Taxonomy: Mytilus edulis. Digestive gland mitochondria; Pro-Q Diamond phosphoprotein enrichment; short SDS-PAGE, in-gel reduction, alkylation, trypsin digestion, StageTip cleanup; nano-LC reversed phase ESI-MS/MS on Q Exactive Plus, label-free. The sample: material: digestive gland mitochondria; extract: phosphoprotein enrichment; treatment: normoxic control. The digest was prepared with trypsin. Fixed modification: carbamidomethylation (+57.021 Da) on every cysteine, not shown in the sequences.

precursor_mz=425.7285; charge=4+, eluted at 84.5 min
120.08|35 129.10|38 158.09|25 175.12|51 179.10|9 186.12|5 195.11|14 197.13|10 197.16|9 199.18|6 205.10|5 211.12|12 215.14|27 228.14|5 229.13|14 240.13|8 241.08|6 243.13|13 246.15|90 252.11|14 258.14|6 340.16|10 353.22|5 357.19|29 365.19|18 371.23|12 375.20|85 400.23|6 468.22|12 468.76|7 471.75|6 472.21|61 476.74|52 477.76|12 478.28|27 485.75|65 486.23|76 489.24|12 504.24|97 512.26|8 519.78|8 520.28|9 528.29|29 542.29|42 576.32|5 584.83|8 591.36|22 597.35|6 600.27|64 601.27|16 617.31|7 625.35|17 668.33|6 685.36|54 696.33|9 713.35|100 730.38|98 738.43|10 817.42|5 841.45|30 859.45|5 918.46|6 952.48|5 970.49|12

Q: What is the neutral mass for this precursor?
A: With 1.00728 as the proton mass, (m/z − 1.00728) × 4 = 1698.885 Da.

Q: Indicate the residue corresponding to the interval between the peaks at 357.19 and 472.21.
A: The residue mass of aspartate (D) is 115.03, which matches the gap of 115.02.

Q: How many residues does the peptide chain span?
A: Residues: 14.

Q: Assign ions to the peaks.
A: 175.12 is y1 | 246.15 is y2 | 375.20 is y3 | 504.24 is y4 | 859.45 is y7 | 228.14 is b2 | 357.19 is b3 | 179.10 is b3++ | 472.21 is b4 | 600.27 is b5 | 713.35 is b6 | 841.45 is b7 | 970.49 is b8 | 485.75 is b8++ | 542.29 is b9++ | 158.09 is y1-NH3 | 229.13 is y2-NH3 | 486.23 is y4-H2O | 211.12 is b2-NH3 | 340.16 is b3-NH3 | 696.33 is b6-NH3 | 952.48 is b8-H2O | 476.74 is b8-H2O++ | 685.36 is a6 | 215.14 is internal EL-CO | 240.13 is internal KE-H2O | 243.13 is internal EL | 258.14 is internal KE | 353.22 is internal LKE-H2O | 371.23 is internal LKE

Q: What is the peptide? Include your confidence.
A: {"AREDQLKELLEEAR": "99%"}

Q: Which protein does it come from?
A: ATPeV1E (MEDL_6893, A0A8S3Q8I9), residues 86 to 99.